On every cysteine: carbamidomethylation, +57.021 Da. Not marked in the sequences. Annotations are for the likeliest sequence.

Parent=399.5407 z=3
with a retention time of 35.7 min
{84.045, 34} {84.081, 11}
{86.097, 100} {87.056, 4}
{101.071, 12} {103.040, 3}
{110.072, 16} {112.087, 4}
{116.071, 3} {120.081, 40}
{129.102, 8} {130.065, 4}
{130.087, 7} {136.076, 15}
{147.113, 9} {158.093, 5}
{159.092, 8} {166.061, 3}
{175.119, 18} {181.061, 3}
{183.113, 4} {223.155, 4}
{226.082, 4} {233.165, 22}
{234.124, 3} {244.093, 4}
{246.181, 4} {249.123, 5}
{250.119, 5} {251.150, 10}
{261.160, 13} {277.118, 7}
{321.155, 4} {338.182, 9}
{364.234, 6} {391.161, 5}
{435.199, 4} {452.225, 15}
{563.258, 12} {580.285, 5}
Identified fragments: immonium E-H2O (84.045), immonium L/I (86.097), immonium N (87.056), immonium Q (101.071), immonium R-NH3 (112.087), immonium F (120.081), immonium Y (136.076), y1-NH3 (158.093), y1 (175.119), EN-H2O internal (226.082), a2 (233.165), EN internal (244.093), FE-CO internal (249.123), b2 (261.160), FE internal (277.118), y2-NH3 (321.155), y2 (338.182), FEN internal (391.161), y3-NH3 (435.199), y3 (452.225), y4-NH3 (563.258), y4 (580.285)
Top hit: IFENLQNYR - uncertain; or LFENLQNYR - uncertain

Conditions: The enzyme used for digestion was trypsin. Tandem mass spectra were obtained by HCD.